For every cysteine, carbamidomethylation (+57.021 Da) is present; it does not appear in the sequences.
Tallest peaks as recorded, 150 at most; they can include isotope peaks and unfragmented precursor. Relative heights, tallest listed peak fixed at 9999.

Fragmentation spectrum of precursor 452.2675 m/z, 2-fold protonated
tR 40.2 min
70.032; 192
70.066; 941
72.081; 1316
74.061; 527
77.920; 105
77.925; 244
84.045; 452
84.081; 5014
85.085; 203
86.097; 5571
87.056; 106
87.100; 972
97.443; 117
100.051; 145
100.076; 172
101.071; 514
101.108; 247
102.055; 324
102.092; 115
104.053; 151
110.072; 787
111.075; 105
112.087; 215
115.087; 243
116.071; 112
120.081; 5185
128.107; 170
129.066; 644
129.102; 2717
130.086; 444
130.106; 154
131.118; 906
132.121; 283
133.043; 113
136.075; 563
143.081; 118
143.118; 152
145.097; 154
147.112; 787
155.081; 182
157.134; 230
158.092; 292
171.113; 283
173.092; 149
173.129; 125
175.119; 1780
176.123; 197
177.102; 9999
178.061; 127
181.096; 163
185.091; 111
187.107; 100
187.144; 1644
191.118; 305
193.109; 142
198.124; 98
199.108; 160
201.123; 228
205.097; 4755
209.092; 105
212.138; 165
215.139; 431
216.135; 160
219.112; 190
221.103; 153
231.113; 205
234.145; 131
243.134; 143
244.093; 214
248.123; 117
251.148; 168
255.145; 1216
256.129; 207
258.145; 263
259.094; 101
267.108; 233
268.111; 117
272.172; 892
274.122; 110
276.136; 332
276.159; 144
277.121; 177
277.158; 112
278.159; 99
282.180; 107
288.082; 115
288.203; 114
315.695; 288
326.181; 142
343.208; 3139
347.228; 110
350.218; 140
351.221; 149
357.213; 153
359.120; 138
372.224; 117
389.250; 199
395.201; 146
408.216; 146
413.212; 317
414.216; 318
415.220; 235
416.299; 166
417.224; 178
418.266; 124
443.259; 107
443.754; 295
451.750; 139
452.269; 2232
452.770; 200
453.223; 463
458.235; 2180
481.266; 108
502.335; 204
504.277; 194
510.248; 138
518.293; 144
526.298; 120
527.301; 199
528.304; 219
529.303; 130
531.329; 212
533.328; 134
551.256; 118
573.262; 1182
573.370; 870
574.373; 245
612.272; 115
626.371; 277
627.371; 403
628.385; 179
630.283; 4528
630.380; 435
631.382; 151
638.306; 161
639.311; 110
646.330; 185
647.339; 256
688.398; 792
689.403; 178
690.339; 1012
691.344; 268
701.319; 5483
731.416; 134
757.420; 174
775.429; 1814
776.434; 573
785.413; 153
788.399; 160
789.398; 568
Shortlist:
1) KSDALTLR (prob. 0.99)
PTMs: none | Elemental formula: C38H70N12O13 | Precursor error: +2.1 ppm | Explained intensity: 26% | Protein match: V-type proton ATPase subunit D (Atp6v1d, P57746) | Organism: Mus musculus | Order taken from the database: none
Fragment ions:
  175.119 y1
  288.203 y2
  389.250 y3
  502.335 y4
  573.370 y5
  688.398 y6
  775.429 y7
  216.135 b2
  258.145 b5(2+)
  158.092 y1-NH3
  372.224 y3-NH3
  757.420 y7-H2O
  198.124 b2-H2O
  199.108 b2-NH3
  101.108 a1
  443.259 prec-H2O(2+)
  443.754 prec-NH3(2+)
  452.269 prec(2+)
  74.061 imm(T)
  84.081 imm(K-NH3)
  86.097 imm(L/I)
  112.087 imm(R-NH3)
  85.085 imm(K-NH3) iso1
  87.100 imm(L/I) iso1
  176.123 y1 iso1
  452.770 prec(2+) iso1
  574.373 y5 iso1
  689.403 y6 iso1
  776.434 y7 iso1

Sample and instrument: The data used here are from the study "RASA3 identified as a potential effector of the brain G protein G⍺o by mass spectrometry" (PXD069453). organism=Mus musculus. Enzyme: trypsin. Instrument used: Q Exactive Plus. Fragmentation used: HCD.